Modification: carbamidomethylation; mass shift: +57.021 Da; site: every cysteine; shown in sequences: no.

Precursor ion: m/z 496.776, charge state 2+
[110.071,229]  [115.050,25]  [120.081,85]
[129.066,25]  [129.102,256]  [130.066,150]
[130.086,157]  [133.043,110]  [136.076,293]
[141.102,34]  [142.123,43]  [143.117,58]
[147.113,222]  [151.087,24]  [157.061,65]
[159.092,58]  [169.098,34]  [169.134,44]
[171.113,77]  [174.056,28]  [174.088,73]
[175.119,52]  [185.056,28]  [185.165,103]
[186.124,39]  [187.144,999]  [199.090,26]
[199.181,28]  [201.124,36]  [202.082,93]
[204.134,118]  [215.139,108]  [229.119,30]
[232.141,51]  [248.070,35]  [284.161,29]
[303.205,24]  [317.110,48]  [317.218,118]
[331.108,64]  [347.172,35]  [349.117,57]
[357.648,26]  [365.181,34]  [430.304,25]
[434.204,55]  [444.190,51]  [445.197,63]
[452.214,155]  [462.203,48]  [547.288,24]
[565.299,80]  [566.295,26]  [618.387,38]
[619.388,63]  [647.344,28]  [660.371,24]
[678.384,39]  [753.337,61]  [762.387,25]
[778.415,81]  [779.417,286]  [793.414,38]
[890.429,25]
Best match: TICSTLLGK [99%]
Elemental formula: C42H77N11O14S; Monoisotopic mass: 991.5372 Da; Explained intensity: 47%; Precursor neutral mass: 991.537 Da; Residues the ladder does not order: T1-I2
Peak assignments: 129.10 y(1)-H2O | 130.09 y(1)-NH3 | 133.04 immonium C(cam) | 147.11 y(1) | 186.12 y(2)-H2O | 187.14 a(2) | 204.13 y(2) | 215.14 b(2) | 317.22 y(3) | 331.11 int. CST-H2O | 347.17 a(3) | 349.12 int. CST | 430.30 y(4) | 434.20 a(4) | 444.19 b(4)-H2O | 462.20 b(4) | 618.39 y(6) | 778.42 y(7)

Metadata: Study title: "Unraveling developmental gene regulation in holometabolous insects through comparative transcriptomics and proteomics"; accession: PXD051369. Source organism: Bombyx mori. Experimental condition: material: whole animal; time: egg, freshly laid (white); stage: egg. enzyme=trypsin. The spectra come from Orbitrap Exploris 480, and fragmentation was by HCD.